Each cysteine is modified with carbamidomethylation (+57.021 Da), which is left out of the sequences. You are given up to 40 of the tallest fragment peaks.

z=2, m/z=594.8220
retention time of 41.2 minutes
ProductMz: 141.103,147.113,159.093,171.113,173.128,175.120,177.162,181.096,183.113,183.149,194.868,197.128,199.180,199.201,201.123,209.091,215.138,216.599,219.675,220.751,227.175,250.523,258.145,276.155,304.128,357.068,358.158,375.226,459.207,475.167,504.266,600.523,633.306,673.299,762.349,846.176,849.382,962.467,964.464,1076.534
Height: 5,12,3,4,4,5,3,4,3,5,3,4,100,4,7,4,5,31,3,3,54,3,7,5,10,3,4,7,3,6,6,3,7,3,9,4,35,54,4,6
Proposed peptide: LLLSEEEVEK
Estimated confidence: 0.99
Chemical formula: C52H89N11O20
Matched intensity: 73%
From protein: Phosphopantothenate--cysteine ligase (PPCS, A0A3S5ZP75)
Protein positions: 278-287
Protein's organism: Bos taurus
Measured neutral mass: 1187.629 Da
Stretches of unproven order: none
Marked peaks: y1 = 147.113, y2 = 276.155, y3 = 375.226, y4 = 504.266, y5 = 633.306, y6 = 762.349, y7 = 849.382, y8 = 962.467, b2 = 227.175, y2-18 = 258.145, a2 = 199.180, int LS-28 = 173.128, int LS-18 = 183.113, int LS = 201.123, int EEV = 358.158, int LSEE = 459.207, int SEEE = 475.167

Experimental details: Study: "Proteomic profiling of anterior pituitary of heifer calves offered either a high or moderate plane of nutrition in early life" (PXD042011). The sample analysed here came from Bos taurus. Recorded for this sample: material: anterior pituitary; time: 21 weeks of age. The digesting enzyme was trypsin. Acquisition details: instrument Q Exactive HF, fragmentation HCD.